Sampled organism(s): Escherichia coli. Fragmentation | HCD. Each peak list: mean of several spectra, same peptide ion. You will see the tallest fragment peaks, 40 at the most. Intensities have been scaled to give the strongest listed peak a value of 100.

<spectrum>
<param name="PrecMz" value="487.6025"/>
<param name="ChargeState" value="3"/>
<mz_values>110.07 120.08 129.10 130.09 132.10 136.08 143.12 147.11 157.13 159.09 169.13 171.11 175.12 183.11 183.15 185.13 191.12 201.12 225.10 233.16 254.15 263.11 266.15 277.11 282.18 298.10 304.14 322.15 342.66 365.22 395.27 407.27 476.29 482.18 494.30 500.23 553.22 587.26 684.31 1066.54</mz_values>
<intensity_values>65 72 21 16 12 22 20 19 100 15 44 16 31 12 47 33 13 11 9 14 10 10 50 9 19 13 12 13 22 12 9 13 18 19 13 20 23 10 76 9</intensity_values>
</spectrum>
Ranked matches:
1. ALPLPVSVPSHC[+57.0215]AL (99%)
Modified residues: carbamidomethylation on C12; Bonds covered: 7 of 13
Peak identities: Imm-H 110.07, y1 132.10, a2 157.13, b2 185.13, b3 282.18, internal PSH-H2O 304.14, internal PSH 322.15, y6²⁺ 342.66, b4 395.27, internal PLPV 407.27, internal PSHC[+57.0215] 482.18, internal PLPVS 494.30, y4 500.23, internal PSHC[+57.0215]A 553.22, y5 587.26, y6 684.31, y10 1066.54